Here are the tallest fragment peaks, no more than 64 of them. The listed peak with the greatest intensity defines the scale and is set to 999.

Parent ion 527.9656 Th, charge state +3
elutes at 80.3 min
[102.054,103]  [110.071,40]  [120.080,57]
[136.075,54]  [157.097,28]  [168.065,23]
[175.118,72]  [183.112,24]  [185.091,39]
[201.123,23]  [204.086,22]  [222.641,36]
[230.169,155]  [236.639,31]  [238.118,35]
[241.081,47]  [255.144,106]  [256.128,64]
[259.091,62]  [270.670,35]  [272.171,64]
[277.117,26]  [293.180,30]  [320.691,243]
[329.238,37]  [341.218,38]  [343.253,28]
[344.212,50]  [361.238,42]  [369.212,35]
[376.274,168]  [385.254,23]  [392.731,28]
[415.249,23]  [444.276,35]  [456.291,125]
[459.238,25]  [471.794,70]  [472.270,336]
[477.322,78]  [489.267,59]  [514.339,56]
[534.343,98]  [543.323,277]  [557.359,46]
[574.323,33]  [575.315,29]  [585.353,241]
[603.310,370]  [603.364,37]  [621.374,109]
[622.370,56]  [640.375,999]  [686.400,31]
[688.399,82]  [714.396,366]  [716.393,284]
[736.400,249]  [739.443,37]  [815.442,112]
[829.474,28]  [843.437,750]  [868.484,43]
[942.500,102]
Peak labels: y1 175.118, y2 272.171, y3 385.254, y4 456.291, y5 543.323, y6 640.375, y6++ 320.691, y7 739.443, y8 868.484, b1 344.212, b2 472.270, b3 585.353, b4 714.396, b5 843.437, b6 942.500, y2-NH3 255.144, y6-H2O 622.370, a2 444.276, a3 557.359, a4 686.400, a5 815.442, internal PS-CO 157.097, internal PS 185.091, internal PSA-H2O 238.118, internal EE-H2O 241.081, internal PSA 256.128, internal EE 259.091, internal PSAL 369.212, immonium E 102.054, intact tag 230.169
Sequences that fit:
#1 [+229.1629]-NQLEEVPSALPR 0.99
Modifications: a TMT 6/10/11-plex tag on the N-terminus | Chemical formula: C66[13C]4H117N18[15N]O22 | Calculated mass: 1580.8725 Da | Precursor mass error: +1.6 ppm | Matched intensity: 66% | Bonds covered: 11 of 11 | Source protein: LRRNT domain-containing protein (PRELP, A0ABI7XYS0) | Precursor neutral mass: 1580.875 Da | Stretches of unproven order: none

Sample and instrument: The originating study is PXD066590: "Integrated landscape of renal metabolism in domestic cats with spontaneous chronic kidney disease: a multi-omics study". Sample organism: Felis catus. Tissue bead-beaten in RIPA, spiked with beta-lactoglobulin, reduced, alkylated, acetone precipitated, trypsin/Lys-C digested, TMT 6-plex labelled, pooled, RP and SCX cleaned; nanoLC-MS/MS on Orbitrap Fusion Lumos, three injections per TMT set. Conditions of this sample: material: kidney cortex. The digest was prepared with trypsin. Recorded on Orbitrap Fusion Lumos.